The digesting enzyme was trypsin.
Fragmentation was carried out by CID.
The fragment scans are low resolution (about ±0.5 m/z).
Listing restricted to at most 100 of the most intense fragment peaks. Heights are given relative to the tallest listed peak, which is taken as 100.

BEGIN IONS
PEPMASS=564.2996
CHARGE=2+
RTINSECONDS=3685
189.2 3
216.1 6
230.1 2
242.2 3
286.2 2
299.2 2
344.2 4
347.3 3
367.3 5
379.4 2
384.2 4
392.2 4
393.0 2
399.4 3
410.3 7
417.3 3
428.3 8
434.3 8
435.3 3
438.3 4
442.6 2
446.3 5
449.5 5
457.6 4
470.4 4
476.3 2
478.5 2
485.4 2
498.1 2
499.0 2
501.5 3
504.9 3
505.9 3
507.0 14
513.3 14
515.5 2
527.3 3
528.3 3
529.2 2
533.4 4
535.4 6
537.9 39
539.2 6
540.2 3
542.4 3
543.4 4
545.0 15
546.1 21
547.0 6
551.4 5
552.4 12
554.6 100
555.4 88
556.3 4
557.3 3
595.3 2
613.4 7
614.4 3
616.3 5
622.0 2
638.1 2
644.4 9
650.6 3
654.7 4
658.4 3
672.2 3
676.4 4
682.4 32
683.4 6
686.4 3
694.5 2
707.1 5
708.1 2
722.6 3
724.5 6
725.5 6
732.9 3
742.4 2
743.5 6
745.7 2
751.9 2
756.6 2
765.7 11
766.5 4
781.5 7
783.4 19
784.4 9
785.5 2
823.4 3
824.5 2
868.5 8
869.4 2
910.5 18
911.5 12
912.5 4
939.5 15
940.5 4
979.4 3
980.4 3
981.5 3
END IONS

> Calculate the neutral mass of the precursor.
By the relation M = (m/z − 1.00728) × 2, M is 1126.585 Da.

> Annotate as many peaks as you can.
b2 189.2 | y2-H2O 216.1 | b3-H2O 242.2 | y3 347.3 | y4-NH3 417.3 | b5-H2O 428.3 | y4 434.3 | y4 13C 435.3 | b5 446.3 | y5 535.4 | b7-H2O 676.4 | y6 682.4 | y6 13C 683.4 | b7 694.5 | y8 868.5 | y8 13C 869.4 | y9 939.5 | y9 13C 940.5

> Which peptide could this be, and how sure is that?
STASVFTSISK
Conf.: 99%

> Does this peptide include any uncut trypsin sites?
No site was missed.

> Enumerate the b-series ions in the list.
b2, b5 and b7.